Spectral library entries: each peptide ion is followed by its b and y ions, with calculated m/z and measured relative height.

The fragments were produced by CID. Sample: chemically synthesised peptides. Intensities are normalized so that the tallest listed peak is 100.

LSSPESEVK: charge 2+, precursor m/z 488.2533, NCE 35
picco 201.123 int. 24 [b2] / picco 246.181 int. 12 [y2] / picco 344.679 int. 12 [y6 2+] / picco 388.195 int. 56 [y7 2+] / picco 462.256 int. 4 [y4] / picco 591.298 int. 8 [y5]
picco 688.351 int. 64 [y6] / picco 775.383 int. 100 [y7] / picco 862.415 int. 16 [y8]

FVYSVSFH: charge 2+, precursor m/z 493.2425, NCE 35
picco 247.144 int. 30 [b2] / picco 303.145 int. 2 [y2] / picco 370.174 int. 4 [y6 2+] / picco 390.177 int. 9 [y3] / picco 410.207 int. 6 [b3] / picco 576.278 int. 15 [y5]
picco 596.308 int. 2 [b5] / picco 683.340 int. 9 [b6] / picco 739.341 int. 100 [y6] / picco 838.409 int. 1 [y7]

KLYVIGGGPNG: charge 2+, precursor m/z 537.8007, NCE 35
picco 242.186 int. 3 [b2] / picco 287.135 int. 7 [y3] / picco 344.156 int. 6 [y4] / picco 366.226 int. 4 [b7 2+] / picco 401.178 int. 5 [y5] / picco 405.250 int. 10 [b3]
picco 443.263 int. 3 [b9 2+] / picco 458.199 int. 81 [y6] / picco 500.285 int. 11 [b10 2+] / picco 504.318 int. 44 [b4] / picco 571.283 int. 42 [y7] / picco 617.402 int. 100 [b5]
picco 670.352 int. 12 [y8] / picco 674.424 int. 7 [b6] / picco 731.445 int. 7 [b7] / picco 788.466 int. 11 [b8] / picco 833.415 int. 6 [y9] / picco 946.499 int. 1 [y10]

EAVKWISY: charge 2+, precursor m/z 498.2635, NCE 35
picco 182.081 int. 38 [y1] / picco 201.087 int. 2 [b2] / picco 269.113 int. 100 [y2] / picco 300.155 int. 3 [b3] / picco 382.197 int. 4 [y3] / picco 398.224 int. 10 [y6 2+]
picco 407.727 int. 2 [b7 2+] / picco 428.250 int. 1 [b4] / picco 568.277 int. 20 [y4] / picco 696.372 int. 20 [y5] / picco 727.414 int. 9 [b6] / picco 795.440 int. 4 [y6]
picco 814.446 int. 10 [b7]

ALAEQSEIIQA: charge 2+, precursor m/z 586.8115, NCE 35
picco 185.128 int. 2 [b2] / picco 218.114 int. 18 [y2] / picco 256.166 int. 8 [b3] / picco 331.198 int. 22 [y3] / picco 385.208 int. 26 [b4] / picco 444.282 int. 35 [y4]
picco 513.267 int. 39 [b5] / picco 573.324 int. 4 [y5] / picco 600.299 int. 26 [b6] / picco 660.356 int. 27 [y6] / picco 729.341 int. 59 [b7] / picco 788.415 int. 12 [y7]
picco 842.425 int. 100 [b8] / picco 917.457 int. 10 [y8] / picco 955.509 int. 86 [b9] / picco 988.495 int. 4 [y9] / picco 1083.568 int. 10 [b10]